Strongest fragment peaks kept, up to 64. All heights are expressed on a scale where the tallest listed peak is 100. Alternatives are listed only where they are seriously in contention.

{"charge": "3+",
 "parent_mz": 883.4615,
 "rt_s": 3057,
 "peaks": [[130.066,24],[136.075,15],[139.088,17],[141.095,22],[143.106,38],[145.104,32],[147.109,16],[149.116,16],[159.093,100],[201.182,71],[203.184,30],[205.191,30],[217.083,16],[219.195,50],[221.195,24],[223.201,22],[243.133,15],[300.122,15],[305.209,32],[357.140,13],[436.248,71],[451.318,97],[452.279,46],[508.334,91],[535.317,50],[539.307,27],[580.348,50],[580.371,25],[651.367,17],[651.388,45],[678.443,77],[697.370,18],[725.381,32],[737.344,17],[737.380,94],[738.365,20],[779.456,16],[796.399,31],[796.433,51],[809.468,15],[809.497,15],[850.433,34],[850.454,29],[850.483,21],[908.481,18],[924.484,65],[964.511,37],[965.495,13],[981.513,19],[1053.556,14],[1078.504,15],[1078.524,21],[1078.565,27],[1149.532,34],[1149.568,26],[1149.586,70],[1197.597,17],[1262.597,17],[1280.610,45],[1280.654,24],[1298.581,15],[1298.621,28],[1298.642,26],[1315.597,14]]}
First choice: (itraq8)-FSWAQGTDTILADEMGLGK(itraq8) (0.99)
Modifications: an iTRAQ 8-plex tag on the N-terminus and an iTRAQ 8-plex tag on K19 | Elemental formula: C104[13C]14H186N28[15N]2O36S | Precursor error: -5.7 ppm | Bond coverage: 13 of 18 | Observed mass: 2647.363 Da | Order taken from the database: T7-D8, I10-A12, D13-E14, G16-L17
Marked peaks: 451.32 = y1 +K(itraq8), 508.33 = y2 +G, 678.44 = y4 +GL, 809.50 = y5 +M, 1053.56 = y7 +DE, 452.28 = b1 +(itraq8)-F, 539.31 = b2 +S, 725.38 = b3 +W, 796.43 = b4 +A, 924.48 = b5 +Q, 981.51 = b6 +G, 1197.60 = b8 +TD, 1298.64 = b9 +T, 1280.61 = b9-H2O, 159.09 = immonium W

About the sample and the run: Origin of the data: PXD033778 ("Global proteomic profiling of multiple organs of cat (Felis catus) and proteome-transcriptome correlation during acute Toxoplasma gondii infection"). Organism of origin: Felis catus. Sample conditions: time: 7 days post-infection. For digestion, trypsin was used. Data were collected on TripleTOF 5600.